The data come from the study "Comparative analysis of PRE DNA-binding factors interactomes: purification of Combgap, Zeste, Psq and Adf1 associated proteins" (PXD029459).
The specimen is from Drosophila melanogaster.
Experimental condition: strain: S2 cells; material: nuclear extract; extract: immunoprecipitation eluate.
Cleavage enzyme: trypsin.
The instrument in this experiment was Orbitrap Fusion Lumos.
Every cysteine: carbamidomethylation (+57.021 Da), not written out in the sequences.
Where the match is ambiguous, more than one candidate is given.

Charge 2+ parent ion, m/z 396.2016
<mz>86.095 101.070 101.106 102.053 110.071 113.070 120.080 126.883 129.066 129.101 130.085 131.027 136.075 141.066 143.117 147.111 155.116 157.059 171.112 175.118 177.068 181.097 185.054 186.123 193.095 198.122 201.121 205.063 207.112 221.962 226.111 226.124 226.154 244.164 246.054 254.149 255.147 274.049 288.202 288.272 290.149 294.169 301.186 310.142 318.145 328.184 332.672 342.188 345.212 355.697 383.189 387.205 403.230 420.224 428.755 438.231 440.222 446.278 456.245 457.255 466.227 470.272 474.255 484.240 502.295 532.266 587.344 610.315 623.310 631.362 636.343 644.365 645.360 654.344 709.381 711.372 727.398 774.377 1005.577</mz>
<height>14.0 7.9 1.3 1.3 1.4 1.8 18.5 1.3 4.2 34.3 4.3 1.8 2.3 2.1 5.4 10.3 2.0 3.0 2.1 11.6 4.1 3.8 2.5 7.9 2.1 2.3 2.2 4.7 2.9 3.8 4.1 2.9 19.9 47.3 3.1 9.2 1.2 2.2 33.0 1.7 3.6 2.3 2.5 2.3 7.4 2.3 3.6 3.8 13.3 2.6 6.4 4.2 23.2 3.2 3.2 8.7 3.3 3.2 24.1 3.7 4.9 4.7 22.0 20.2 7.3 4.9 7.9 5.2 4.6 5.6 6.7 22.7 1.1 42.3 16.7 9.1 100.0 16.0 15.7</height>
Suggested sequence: M(+15.99)GIETPK
Estimated probability: 99%
Modified residues: oxidation on M1
Molecular formula: C33H58N8O12S
Intensity explained: 39%
Bond coverage: 6 of 6
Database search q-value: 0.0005
Taxon: Drosophila melanogaster
Neutral mass: 790.389 Da
Ion assignments: y2 at 244.164; y1-H2O at 129.101; y4-H2O at 456.245; y6 at 644.365; y4 at 474.255; b5-CH4SO at 484.240; y2-H2O at 226.154; immonium L/I at 86.095; y3 at 345.212; y1 at 147.111; b3-CH4SO at 254.149; y5 at 587.344; b3 at 318.145; b4-CH4SO at 383.189; b2 at 205.063; y1-NH3 at 130.085; a2 at 177.068; a3 at 290.149; y3-NH3 at 328.184; y5^2 at 294.169; b2-CH4SO at 141.066; immonium K at 101.106; immonium E at 102.053